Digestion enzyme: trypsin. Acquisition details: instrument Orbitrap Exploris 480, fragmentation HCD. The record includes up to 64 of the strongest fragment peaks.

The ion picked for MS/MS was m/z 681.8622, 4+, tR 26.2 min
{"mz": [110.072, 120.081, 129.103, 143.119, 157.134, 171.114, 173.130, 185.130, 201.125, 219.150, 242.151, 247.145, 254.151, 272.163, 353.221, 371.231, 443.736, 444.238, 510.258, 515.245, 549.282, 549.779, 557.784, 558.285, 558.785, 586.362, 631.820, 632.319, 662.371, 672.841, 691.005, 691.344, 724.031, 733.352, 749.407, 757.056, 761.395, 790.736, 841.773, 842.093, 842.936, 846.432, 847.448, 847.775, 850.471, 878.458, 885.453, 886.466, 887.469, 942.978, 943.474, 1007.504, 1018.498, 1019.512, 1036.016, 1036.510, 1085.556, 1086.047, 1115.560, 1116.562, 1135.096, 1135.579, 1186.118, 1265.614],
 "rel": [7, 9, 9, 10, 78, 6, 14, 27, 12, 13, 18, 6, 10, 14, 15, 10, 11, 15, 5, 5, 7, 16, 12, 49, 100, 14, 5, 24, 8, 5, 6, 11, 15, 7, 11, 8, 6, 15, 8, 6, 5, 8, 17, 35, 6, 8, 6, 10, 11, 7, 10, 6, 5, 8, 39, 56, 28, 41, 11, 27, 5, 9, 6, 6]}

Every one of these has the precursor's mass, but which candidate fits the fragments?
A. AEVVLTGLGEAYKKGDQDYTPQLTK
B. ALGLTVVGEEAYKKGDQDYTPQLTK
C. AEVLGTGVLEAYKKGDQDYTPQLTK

Option B, ALGLTVVGEEAYKKGDQDYTPQLTK. Totals of matched b and y ions: 8 for A, 18 for B and 8 for C.

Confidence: near certain, 99%
Ion assignments: 129.103: y1-18, 157.134: a2, 185.130: b2, 242.151: b3, 254.151: int(GLT-18), 272.163: int(GLT), 371.231: int(GLTV), 586.362: y5, 691.005: y18^3+, 691.344: y18^3+ M+1, 724.031: y19^3+, 757.056: y20^3+, 761.395: y13^2+, 790.736: y21^3+, 842.936: y14^2+, 847.448: y23^3+, 850.471: y7, 878.458: y15^2+, 942.978: y16^2+, 943.474: y16^2+ M+1, 1007.504: y17^2+, 1019.512: b19^2+, 1036.016: y18^2+, 1036.510: y18^2+ M+1, 1085.556: y19^2+, 1135.096: y20^2+, 1265.614: y11